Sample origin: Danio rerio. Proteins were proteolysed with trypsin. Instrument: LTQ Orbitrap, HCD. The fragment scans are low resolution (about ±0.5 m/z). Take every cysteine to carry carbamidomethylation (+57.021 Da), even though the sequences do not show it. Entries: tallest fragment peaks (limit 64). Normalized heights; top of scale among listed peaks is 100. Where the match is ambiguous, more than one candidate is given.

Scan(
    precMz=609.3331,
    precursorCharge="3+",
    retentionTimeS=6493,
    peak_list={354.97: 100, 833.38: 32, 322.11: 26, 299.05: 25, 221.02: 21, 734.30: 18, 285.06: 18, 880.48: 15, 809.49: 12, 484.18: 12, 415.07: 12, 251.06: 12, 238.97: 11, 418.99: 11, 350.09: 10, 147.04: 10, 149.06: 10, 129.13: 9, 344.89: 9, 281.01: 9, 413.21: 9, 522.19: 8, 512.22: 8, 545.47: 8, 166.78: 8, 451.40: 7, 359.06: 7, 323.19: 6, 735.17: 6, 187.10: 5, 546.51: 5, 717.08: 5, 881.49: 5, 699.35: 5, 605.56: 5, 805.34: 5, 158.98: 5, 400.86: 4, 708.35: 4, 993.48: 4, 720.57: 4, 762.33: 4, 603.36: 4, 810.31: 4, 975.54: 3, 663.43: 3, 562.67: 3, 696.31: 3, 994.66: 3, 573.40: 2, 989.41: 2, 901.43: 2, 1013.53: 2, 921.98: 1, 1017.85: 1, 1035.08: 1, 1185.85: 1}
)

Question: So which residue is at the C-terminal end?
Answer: The residue is lysine (K).

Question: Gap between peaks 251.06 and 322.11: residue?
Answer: That is a gap of 71.05, so it matches alanine (A) (residue mass 71.04).

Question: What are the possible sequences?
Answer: IHAPWEVLATYADVLK
Reliability: 99%

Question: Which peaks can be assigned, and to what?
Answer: 129.13 is y1-H2O; 147.04 is y1; 158.98 is W immonium; 251.06 is b2; 322.11 is b3; 354.97 is y6 2+; 359.06 is y3; 708.35 is y6; 734.30 is b6 or b13 2+; 805.34 is a7; 809.49 is y7; 810.31 is y7 isotope; 833.38 is b7; 880.48 is y8; 881.49 is y8 isotope; 975.54 is y9-H2O; 993.48 is y9; 994.66 is y9 isotope

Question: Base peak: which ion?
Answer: Assignment for m/z 354.97: y6 2+, i.e. the last 6 residues (YADVLK), charge 2+.

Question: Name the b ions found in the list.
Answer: b2, b3 and b7.